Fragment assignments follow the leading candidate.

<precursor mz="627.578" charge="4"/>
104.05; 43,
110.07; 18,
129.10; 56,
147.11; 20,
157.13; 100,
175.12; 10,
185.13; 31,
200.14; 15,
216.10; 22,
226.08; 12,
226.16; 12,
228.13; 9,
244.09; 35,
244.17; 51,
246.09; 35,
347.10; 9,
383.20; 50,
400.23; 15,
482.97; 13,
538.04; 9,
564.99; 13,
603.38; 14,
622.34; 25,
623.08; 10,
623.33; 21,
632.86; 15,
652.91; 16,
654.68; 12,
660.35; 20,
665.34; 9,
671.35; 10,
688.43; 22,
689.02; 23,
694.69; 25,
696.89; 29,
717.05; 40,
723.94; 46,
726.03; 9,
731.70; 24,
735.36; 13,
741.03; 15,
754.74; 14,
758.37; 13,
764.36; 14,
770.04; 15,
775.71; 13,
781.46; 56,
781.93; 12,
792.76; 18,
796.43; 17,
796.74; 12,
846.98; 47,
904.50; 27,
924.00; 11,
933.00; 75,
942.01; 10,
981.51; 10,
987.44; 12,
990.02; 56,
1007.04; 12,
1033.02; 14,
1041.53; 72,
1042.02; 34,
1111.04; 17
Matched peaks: y1 147.11 | y2 244.17 | y11^2 632.86 | y12^2 696.89 | y16^2 942.01 | y17^3 671.35 | y18^3 717.05 | y18^4 538.04 | y19^3 754.74 | y20^3 792.76 | b2 246.09 | b8 987.44 | y1-H2O 129.10 | y2-H2O 226.16 | y16-H2O^2 933.00 | precursor-H2O^4 623.08 | precursor-NH3^4 623.33 | GVA internal 228.13 | M immonium 104.05 | H immonium 110.07
Rank 1: MNIHEYQAKQLFERFGVATPK
Confidence: confident, 99%
Alternative assignments: nothing close
Matched intensity: 32%
Bond coverage: 10 of 20
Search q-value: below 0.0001
Source protein: Succinate--CoA ligase [ADP-forming] subunit beta (sucC, B2UMH5)
Protein positions: 1-21
Neutral mass: 2506.283 Da

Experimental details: The biological material was derived from Akkermansia muciniphila ATCC BAA-835. The sample: strain: MucT (ATCC BAA-835); material: cells; medium: basal medium; treatment: vehicle control; time: 21 h. Digestion enzyme: trypsin. The spectra come from Orbitrap Exploris 480, and fragmentation was by HCD.